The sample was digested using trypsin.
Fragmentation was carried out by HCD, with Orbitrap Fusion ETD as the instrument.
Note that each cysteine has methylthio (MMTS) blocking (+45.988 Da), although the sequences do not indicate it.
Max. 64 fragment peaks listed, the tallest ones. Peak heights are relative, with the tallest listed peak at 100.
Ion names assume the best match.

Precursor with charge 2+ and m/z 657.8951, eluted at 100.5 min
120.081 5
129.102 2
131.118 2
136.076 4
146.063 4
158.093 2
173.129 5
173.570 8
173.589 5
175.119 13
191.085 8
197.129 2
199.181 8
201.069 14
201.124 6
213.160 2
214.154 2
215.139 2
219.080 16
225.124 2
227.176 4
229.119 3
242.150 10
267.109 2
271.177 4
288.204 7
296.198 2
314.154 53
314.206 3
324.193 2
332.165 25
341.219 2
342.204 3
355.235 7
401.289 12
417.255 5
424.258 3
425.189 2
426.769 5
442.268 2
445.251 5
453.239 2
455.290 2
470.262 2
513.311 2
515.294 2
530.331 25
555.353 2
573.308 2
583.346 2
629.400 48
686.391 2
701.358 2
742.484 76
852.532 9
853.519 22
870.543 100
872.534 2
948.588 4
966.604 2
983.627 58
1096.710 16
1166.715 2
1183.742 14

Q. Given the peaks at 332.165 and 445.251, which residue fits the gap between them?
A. For a gap of 113.086, the match is leucine or isoleucine (L/I), with residue mass 113.084.

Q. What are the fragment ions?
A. 158.093 is y1-NH3; 173.129 is internal SL-CO; 175.119 is y1; 191.085 is a2; 199.181 is internal LL-CO; 201.069 is b2-H2O; 201.124 is internal SL; 213.160 is internal LV; 214.154 is internal LQ-CO; 219.080 is b2; 227.176 is internal LL; 229.119 is internal VE; 242.150 is internal LQ; 271.177 is y2-NH3; 288.204 is y2; 296.198 is internal SLL-H2O; 314.154 is b3-H2O; 314.206 is internal SLL; 324.193 is internal LVE-H2O; 332.165 is b3; 341.219 is internal QLV; 342.204 is internal LVE; 355.235 is internal LLQ; 401.289 is y3; 417.255 is a4; 426.769 is y7-H2O^2; 442.268 is internal SLLQ; 445.251 is b4; 455.290 is internal LVEI; 470.262 is internal QLVE; 530.331 is y4; 573.308 is b5; 629.400 is y5; 686.391 is b6; 742.484 is y6; 852.532 is y7-H2O; 853.519 is y7-NH3; 870.543 is y7; 966.604 is y8-NH3; 983.627 is y8; 1096.710 is y9; 1166.715 is y10-NH3; 1183.742 is y10

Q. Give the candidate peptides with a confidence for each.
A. MSLLQLVEILR (99%)

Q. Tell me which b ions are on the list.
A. b2, b3, b4, b5 and b6.

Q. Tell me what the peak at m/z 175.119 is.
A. At m/z 175.119: y1, corresponding to the last residue (R), charge 1+.

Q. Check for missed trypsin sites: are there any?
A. Zero missed sites.

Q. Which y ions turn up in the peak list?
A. y1, y2, y3, y4, y5, y6, y7, y8, y9 and y10.